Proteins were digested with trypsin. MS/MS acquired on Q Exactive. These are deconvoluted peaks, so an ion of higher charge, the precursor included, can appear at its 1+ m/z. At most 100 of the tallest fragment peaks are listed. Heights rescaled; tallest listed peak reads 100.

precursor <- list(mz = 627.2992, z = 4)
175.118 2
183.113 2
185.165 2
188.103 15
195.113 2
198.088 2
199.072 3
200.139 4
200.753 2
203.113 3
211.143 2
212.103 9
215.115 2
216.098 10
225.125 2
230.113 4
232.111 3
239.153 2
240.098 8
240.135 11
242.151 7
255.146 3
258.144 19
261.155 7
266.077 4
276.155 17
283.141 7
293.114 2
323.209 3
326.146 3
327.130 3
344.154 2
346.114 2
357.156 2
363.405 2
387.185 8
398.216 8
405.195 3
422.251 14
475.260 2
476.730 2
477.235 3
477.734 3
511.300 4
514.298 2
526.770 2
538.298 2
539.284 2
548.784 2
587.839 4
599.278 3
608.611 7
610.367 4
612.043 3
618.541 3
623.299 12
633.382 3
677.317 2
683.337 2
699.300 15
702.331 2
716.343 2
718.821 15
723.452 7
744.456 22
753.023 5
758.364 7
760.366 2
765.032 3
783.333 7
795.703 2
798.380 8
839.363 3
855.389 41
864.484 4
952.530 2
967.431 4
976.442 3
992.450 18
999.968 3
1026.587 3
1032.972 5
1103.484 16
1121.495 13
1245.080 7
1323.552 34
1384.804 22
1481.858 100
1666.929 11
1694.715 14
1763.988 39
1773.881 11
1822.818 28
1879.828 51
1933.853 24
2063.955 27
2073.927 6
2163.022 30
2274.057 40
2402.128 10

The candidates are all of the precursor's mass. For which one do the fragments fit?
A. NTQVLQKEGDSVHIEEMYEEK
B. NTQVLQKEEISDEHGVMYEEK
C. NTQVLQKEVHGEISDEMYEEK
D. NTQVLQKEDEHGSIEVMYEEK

Answer: B

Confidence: 99%
What each peak is:
  188.10 a2
  198.09 b2-H2O
  199.07 b2-NH3
  212.10 internal TQ-H2O
  216.10 b2
  230.11 internal TQ
  242.15 internal LQ
  258.14 y2-H2O
  276.16 y2
  293.11 internal YE
  326.15 b3-H2O
  327.13 b3-NH3
  344.15 b3
  387.19 y3-H2O
  398.22 b7-NH3^2+
  405.20 y3
  526.77 b9-H2O^2+
  538.30 b5-H2O
  539.28 b5-NH3
  699.30 y5
  718.82 y12^2+
  783.33 y13^2+
  855.39 y7
  967.43 y16-NH3^2+
  992.45 y8
  1103.48 y9-H2O
  1121.50 y9
  1323.55 y11
  1694.72 y14
  1822.82 y15
  1933.85 y16-NH3
  2063.96 y17
  2163.02 y18
  2274.06 y19-NH3